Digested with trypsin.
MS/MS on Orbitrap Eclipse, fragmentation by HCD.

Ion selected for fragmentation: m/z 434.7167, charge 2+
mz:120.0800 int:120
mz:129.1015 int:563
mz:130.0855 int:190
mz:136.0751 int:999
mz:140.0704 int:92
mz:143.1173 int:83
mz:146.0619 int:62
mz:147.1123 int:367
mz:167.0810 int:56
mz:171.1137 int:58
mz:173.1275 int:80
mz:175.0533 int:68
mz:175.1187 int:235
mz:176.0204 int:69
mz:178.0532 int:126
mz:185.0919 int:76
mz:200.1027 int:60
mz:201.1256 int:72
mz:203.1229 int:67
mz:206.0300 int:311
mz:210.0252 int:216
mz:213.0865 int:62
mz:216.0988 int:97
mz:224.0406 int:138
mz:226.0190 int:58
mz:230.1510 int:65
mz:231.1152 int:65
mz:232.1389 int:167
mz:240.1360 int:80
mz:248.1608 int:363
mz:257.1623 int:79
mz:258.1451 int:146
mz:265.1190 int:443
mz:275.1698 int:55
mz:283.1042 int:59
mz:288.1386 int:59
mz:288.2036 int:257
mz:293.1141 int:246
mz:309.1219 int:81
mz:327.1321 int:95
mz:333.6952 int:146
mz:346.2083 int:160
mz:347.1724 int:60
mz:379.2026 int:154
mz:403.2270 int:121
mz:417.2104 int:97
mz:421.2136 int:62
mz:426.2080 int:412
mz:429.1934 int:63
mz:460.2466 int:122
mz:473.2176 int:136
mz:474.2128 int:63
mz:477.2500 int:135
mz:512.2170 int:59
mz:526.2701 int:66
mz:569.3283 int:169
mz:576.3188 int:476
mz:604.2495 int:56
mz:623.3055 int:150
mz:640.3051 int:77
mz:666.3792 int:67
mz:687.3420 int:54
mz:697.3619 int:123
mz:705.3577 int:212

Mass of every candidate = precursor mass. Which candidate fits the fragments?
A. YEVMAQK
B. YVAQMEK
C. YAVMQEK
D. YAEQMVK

A fits best.

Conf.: 0.99
Marked peaks:
y1-H2O	129.1015
y1-NH3	130.0855
imm Y	136.0751
y1	147.1123
y2-H2O	257.1623
y2-NH3	258.1451
a2	265.1190
y2	275.1698
b2	293.1141
y3	346.2083
precursor-NH3^2	426.2080
y4	477.2500
y5	576.3188
y6-H2O	687.3420
y6	705.3577